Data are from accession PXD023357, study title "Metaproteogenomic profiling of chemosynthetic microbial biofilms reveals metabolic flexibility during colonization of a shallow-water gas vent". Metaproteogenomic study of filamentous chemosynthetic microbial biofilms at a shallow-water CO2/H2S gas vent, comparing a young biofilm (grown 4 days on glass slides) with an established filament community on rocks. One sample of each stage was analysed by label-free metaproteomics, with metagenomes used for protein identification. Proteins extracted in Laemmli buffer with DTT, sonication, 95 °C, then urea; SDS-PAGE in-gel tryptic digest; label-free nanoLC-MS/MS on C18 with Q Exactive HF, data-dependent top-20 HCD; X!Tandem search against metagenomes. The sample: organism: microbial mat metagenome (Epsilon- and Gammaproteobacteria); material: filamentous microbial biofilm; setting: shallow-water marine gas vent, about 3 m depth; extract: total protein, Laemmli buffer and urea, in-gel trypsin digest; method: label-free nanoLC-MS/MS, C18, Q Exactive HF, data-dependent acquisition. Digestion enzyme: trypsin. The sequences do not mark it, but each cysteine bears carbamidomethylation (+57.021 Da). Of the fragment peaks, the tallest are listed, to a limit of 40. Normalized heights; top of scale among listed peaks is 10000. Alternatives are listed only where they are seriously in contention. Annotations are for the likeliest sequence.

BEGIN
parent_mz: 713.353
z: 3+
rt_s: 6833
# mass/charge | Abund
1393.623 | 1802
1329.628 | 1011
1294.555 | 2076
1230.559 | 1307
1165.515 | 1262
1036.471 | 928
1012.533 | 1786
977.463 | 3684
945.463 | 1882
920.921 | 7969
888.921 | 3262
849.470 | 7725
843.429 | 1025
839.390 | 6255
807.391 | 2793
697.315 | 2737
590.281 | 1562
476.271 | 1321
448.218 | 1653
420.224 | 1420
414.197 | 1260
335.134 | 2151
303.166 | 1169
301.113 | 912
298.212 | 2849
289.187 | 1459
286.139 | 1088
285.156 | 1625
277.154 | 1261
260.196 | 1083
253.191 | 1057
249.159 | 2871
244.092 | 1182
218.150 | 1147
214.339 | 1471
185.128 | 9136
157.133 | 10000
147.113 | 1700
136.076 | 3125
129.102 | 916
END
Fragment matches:
y1+ 147.113
y2+ 218.150
y3+ 289.187
y9+ 1036.471
y10+ 1165.515
y11+ 1294.555
y12+ 1393.623
y12++ 697.315
y15++ 839.390
y16++ 920.921
y17++ 977.463
b2+ 185.128
b3+ 298.212
y1-H2O+ 129.102
y8-CH4SO+ 843.429
y11-CH4SO+ 1230.559
y12-CH4SO+ 1329.628
y15-CH4SO++ 807.391
y16-CH4SO++ 888.921
y17-CH4SO++ 945.463
a2+ 157.133
int LY-CO 249.159
int LY 277.154
int GNI 285.156
int YGN 335.134
int LYGN 448.218
imm(Y) 136.076
Best hit: ALLYGNIVEEEEAM(ox)RDAAK
Confidence: confident
Alternatives: none close
Modified residues: oxidation on M14 | Theoretical neutral mass: 2137.0361 Da | Cleavages seen: 10 of 18 | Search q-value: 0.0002 | Measured neutral mass: 2137.037 Da